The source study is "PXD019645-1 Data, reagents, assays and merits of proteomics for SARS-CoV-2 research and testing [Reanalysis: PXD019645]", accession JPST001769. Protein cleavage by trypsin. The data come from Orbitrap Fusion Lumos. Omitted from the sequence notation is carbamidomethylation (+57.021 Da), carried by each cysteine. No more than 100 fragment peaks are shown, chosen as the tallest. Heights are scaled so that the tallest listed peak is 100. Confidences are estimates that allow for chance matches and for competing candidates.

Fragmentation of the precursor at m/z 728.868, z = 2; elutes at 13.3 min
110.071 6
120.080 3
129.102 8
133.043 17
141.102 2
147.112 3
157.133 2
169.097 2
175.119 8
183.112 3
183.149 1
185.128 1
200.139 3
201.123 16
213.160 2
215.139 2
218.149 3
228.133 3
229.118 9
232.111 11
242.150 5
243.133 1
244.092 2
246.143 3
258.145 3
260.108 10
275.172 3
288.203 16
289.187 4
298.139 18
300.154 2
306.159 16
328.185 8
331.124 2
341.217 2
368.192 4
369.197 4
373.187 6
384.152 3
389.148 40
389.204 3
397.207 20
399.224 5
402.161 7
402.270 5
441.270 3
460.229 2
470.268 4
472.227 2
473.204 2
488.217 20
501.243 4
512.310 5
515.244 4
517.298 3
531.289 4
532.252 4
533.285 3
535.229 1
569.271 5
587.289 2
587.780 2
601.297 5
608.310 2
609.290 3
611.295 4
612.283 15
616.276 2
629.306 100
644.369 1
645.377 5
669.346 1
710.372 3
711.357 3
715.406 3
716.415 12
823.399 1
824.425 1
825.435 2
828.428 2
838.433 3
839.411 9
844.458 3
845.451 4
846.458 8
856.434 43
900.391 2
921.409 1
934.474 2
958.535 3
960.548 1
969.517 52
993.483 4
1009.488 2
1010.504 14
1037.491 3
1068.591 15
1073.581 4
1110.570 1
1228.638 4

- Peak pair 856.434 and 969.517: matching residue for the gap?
  Peak-to-peak difference 113.083; matches leucine or isoleucine (L/I), residue mass 113.084.

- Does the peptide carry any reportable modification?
  Modifications to report: none.

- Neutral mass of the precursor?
  Mass (neutral) 1455.721 Da, computed as (m/z − 1.00728) × 2.

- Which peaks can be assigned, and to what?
  175.119 is y1 +R, 306.159 is y2 +M, 532.252 is y4 +PE, 629.306 is y5 +P, 856.434 is y7 +QV, 969.517 is y8 +I, 1068.591 is y9 +V, 229.118 is b2 +DI, 389.148 is b3 +C, 488.217 is b4 +V, 601.297 is b5 +I, 828.428 is b7 +QV, 611.295 is y5-18, 612.283 is y5-17, 839.411 is y7-17, 201.123 is a2, 200.139 is internal QV-28, 213.160 is internal VI, 228.133 is internal QV, 232.111 is internal CV-28, 242.150 is internal IQ, 260.108 is internal CV, 341.217 is internal VIQ, 373.187 is internal ICV, 133.043 is C(cam) immonium

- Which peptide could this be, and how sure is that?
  {"DICVIQVPPEMR": 0.99}